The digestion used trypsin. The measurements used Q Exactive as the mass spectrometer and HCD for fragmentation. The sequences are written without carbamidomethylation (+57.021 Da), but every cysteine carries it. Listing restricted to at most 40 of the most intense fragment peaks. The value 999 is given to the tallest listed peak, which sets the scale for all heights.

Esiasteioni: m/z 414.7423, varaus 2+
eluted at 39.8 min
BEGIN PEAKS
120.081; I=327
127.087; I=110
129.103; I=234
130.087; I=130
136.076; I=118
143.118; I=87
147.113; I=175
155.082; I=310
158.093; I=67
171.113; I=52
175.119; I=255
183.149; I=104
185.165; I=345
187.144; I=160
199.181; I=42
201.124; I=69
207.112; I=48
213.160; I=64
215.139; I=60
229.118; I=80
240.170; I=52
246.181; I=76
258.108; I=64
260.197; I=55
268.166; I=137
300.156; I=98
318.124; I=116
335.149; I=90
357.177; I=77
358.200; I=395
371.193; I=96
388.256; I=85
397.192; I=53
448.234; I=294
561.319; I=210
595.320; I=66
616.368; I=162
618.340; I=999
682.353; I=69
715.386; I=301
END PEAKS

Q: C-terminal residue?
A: That is arginine (R).

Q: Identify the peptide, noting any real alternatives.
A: IPGIICR
Match confidence: very strong, 99%

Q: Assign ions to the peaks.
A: PG-CO internal = 127.087, GI-CO internal = 143.118, PG internal = 155.082, y1-NH3 = 158.093, GI internal = 171.113, y1 = 175.119, a2 = 183.149, a3 = 240.170, b3 = 268.166, y2-NH3 = 318.124, y2 = 335.149, y6++ = 358.200, y3 = 448.234, y4 = 561.319, y5 = 618.340, y6 = 715.386